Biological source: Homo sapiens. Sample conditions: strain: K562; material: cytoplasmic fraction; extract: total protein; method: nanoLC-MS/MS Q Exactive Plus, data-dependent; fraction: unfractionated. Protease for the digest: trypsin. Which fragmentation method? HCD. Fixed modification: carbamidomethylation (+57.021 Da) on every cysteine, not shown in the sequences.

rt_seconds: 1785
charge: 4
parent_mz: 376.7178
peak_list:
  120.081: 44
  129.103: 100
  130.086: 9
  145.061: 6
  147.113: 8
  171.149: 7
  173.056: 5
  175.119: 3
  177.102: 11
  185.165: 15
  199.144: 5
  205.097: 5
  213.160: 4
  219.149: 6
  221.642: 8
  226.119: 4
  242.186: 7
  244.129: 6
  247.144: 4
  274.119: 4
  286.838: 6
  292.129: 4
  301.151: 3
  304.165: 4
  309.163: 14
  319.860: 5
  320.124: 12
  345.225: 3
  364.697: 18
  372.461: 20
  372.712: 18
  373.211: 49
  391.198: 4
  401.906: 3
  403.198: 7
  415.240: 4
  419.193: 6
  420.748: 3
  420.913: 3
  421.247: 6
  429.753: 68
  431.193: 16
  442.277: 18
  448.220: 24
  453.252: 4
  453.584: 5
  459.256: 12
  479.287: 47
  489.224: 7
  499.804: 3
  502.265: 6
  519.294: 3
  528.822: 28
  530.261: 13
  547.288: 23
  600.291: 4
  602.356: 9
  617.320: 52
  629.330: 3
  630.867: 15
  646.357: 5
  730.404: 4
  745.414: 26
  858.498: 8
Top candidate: KN(+0.98)GFVVLKGRPCK
ID confidence: 99%
Chemical formula: C67H114N20O17S | Explained intensity: 90% | Bonds covered: 9 of 12 | Measured neutral mass: 1502.842 Da | Residues whose order the peaks leave open: G9-C12
Assignments:
y1-H2O	129.103
y7++	429.753
y5	617.320
y6++	373.211
y8++	479.287
imm(F)	120.081
y9++	528.822
y6	745.414
b4	448.220
b5	547.288
precursor-NH3++++	372.461
precursor-NH3++++ isotope	372.712
y6-NH3++	364.697
b4-NH3	431.193
int VL-CO	185.165
y11++	630.867
y5++	309.163
b5-NH3	530.261
int N(+0.98)GF	320.124
y12+++	459.256
int GF-CO	177.102
y1-NH3	130.086
y10++	602.356
y7	858.498
y1	147.113
int VV-CO	171.149
int LK	242.186
int N(+0.98)G-CO	145.061
int N(+0.98)GFV	419.193
y7+++	286.838
b2	244.129
int FV-CO	219.149
int VV	199.144
y8+++	319.860
b12+++ isotope	453.584
int N(+0.98)G	173.056
int GF	205.097
b6	646.357
b12+++	453.252
int GFV	304.165
b2-H2O	226.119
y5-NH3	600.291
int VL	213.160
int FV	247.144
y10+++	401.906
y11+++	420.913
b3	301.151
a5	519.294
b6-NH3	629.330